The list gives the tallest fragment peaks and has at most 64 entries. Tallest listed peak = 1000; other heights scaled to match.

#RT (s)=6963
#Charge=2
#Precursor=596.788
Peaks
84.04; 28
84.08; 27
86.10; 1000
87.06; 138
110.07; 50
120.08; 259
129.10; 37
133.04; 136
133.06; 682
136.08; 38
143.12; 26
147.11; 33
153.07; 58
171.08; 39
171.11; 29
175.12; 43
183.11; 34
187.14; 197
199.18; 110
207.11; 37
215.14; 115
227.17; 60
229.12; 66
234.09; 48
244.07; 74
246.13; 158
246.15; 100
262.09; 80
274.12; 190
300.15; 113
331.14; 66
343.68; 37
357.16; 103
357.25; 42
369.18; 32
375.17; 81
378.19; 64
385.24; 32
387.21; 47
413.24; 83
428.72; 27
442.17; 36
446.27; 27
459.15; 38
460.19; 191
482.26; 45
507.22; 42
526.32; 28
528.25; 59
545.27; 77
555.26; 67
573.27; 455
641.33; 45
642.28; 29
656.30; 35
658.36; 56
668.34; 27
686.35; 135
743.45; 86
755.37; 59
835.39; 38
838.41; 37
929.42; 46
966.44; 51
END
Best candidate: C(cam)LGELIC(cam)TLN, 99%
Modified residues: carbamidomethylation on C1 and carbamidomethylation on C7; Calculated monoisotopic mass: 1191.5628 Da; Explained intensity: 77%; Cleavages seen: 7 of 9; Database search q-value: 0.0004; Protein's organism: Mus musculus; Observed mass: 1191.561 Da; Peptide ends: one end was not made by the enzyme; Residues whose order the peaks leave open: C1-L2, C7-T8
Fragment ions: 84.04 = immonium E-H2O; 86.10 = immonium L/I; 87.06 = immonium N; 133.04 = a1; 133.06 = y1; 143.12 = int. LG-CO; 171.11 = int. LG; 187.14 = int. TL-CO; 199.18 = int. LI-CO; 215.14 = int. TL; 227.17 = int. LI; 229.12 = y2-NH3; 234.09 = int. C(cam)T-CO; 244.07 = int. C(cam)T-H2O; 246.13 = a2; 246.15 = y2; 262.09 = int. C(cam)T; 274.12 = b2; 300.15 = int. LGE; 331.14 = b3; 357.16 = int. IC(cam)T-H2O; 375.17 = int. IC(cam)T; 387.21 = int. LIC(cam); 413.24 = int. LGEL; 442.17 = b4-H2O; 460.19 = b4; 507.22 = y4; 545.27 = a5; 555.26 = b5-H2O; 573.27 = b5; 658.36 = a6; 668.34 = b6-H2O; 686.35 = b6; 929.42 = b8-H2O

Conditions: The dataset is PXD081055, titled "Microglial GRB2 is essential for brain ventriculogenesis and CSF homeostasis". Sample source (organism): Mus musculus. Peptides were produced with trypsin as the protease. How were the spectra acquired? On Q Exactive Plus, using HCD.